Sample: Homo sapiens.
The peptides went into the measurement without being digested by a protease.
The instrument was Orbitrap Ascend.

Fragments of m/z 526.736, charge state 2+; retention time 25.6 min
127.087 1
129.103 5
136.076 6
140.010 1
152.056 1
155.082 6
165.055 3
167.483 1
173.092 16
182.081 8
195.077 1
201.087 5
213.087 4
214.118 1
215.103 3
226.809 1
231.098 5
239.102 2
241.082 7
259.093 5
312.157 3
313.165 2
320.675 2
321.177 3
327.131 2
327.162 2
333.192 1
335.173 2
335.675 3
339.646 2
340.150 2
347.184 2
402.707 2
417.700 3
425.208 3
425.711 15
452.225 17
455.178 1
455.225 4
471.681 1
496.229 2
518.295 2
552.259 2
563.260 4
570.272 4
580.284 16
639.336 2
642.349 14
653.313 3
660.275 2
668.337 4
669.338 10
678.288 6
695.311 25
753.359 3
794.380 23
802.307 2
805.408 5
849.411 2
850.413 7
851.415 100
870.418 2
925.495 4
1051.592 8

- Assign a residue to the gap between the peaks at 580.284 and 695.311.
  Observed 115.027, residue mass 115.027, matched to aspartate (D).

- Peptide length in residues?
  The peptide has 9 residues.

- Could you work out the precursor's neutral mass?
  The value is 1051.457 Da, the product of (m/z − 1.00728) and 2.

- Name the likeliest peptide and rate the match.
  EEVDQGRGY (firm, 99%)

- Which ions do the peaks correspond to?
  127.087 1 none
129.103 5 none
136.076 6 Y immonium
140.010 1 none
152.056 1 none
155.082 6 none
165.055 3 none
167.483 1 none
173.092 16 none
182.081 8 y1
195.077 1 none
201.087 5 none
213.087 4 none
214.118 1 none
215.103 3 none
226.809 1 none
231.098 5 a2
239.102 2 y2
241.082 7 b2-18
259.093 5 b2
312.157 3 none
313.165 2 none
320.675 2 none
321.177 3 none
327.131 2 none
327.162 2 none
333.192 1 none
335.173 2 none
335.675 3 none
339.646 2 y6-17(2+)
340.150 2 b3-18
347.184 2 none
402.707 2 none
417.700 3 none
425.208 3 none
425.711 15 none
452.225 17 y4
455.178 1 b4-18
455.225 4 none
471.681 1 none
496.229 2 none
518.295 2 none
552.259 2 none
563.260 4 y5-17
570.272 4 none
580.284 16 y5
639.336 2 none
642.349 14 none
653.313 3 none
660.275 2 none
668.337 4 none
669.338 10 none
678.288 6 y6-17
695.311 25 y6
753.359 3 none
794.380 23 y7
802.307 2 none
805.408 5 none
849.411 2 none
850.413 7 none
851.415 100 none
870.418 2 none
925.495 4 none
1051.592 8 none

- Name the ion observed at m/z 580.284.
  You are looking at y5 at m/z 580.284, which corresponds to the last 5 residues (QGRGY), charge 1+.